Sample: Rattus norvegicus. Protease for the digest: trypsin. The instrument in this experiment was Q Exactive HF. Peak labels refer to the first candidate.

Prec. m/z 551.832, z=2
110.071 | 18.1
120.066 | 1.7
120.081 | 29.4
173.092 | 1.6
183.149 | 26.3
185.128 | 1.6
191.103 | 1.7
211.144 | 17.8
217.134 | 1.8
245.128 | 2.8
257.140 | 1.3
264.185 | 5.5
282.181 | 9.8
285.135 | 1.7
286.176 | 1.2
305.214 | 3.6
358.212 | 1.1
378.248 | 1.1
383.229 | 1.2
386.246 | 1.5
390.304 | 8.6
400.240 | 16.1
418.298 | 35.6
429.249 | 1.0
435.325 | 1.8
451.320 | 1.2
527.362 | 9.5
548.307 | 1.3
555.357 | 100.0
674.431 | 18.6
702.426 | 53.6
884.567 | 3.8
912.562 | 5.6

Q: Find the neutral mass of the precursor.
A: It comes to 1101.649 Da, via (m/z − 1.00728) × 2.

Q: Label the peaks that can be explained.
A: 120.07 y1 +T | 191.10 y2 +A | 548.31 y5 +FPL | 418.30 b1 +[TMTpro]-I | 555.36 b2 +H | 702.43 b3 +F | 400.24 b4++ +P | 912.56 b5 +L | 173.09 y2-H2O | 286.18 y3-H2O | 383.23 y4-H2O | 390.30 a1 | 527.36 a2 | 674.43 a3 | 884.57 a5 | 183.15 int. PL-CO | 185.13 int. LA | 211.14 int. PL | 217.13 int. FP-CO | 245.13 int. FP | 257.14 int. HF-CO | 282.18 int. PLA | 285.14 int. HF | 358.21 int. FPL | 429.25 int. FPLA | 110.07 immonium H | 120.08 immonium F | 305.21 intact tag

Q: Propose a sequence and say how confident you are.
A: [TMTpro]-IHFPLAT
Estimated probability: 99%

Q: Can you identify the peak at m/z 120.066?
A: m/z 120.066 corresponds to y1, i.e. the last residue (T), charge 1+.